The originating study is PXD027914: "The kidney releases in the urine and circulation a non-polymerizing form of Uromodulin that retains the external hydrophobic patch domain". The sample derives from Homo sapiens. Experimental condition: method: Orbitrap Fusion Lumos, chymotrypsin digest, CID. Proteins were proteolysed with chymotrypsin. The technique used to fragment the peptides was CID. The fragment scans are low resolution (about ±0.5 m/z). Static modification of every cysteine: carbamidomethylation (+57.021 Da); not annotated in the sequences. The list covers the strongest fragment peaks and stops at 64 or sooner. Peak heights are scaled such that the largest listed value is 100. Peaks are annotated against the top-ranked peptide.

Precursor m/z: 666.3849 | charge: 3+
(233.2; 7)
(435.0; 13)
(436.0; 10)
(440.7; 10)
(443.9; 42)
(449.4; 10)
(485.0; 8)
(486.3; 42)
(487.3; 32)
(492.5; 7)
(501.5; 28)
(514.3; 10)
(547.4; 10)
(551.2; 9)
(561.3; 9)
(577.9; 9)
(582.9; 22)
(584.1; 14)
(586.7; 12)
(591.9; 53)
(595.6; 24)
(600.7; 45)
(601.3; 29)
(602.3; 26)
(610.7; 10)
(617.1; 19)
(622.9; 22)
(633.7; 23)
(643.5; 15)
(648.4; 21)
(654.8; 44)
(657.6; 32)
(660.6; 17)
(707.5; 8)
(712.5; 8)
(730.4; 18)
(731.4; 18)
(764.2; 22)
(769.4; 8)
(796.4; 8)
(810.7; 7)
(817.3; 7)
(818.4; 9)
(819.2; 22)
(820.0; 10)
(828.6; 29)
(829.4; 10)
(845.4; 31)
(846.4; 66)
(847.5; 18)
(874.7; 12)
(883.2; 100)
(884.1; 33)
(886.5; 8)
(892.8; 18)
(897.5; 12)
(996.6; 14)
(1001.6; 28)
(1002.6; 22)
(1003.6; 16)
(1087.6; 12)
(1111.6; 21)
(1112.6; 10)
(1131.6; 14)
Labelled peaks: 233.2 (y_2), 443.9 (y_8^2+), 449.4 (b_8^2+), 492.5 (y_9-H2O^2+), 501.5 (y_9^2+), 551.2 (y_10^2+), 586.7 (y_11^2+), 595.6 (y_16^3+), 622.9 (b_17^3+), 643.5 (y_12^2+), 660.6 (p-H2O^3+), 707.5 (y_13^2+), 730.4 (y_6), 764.2 (y_14^2+), 819.2 (b_15^2+), 828.6 (y_15^2+), 883.2 (b_16^2+), 886.5 (y_8), 892.8 (y_16^2+), 897.5 (b_8), 996.6 (b_9), 1001.6 (y_9), 1002.6 (y_9 13C), 1111.6 (b_10), 1112.6 (b_10 13C)
Best hit: VNKEIQNAVN[Deamidated]GVKQIKTL
Match probability: 99%
Alternatives: none
Modifications: deamidation on N10; Formula: C87H153N25O28; Calculated mass: 1996.1317 Da; Backbone bonds with an ion: 13 of 17; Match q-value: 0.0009; Protein match: Clusterin (CLU, P10909); Protein positions: 42-59; Measured neutral mass: 1996.133 Da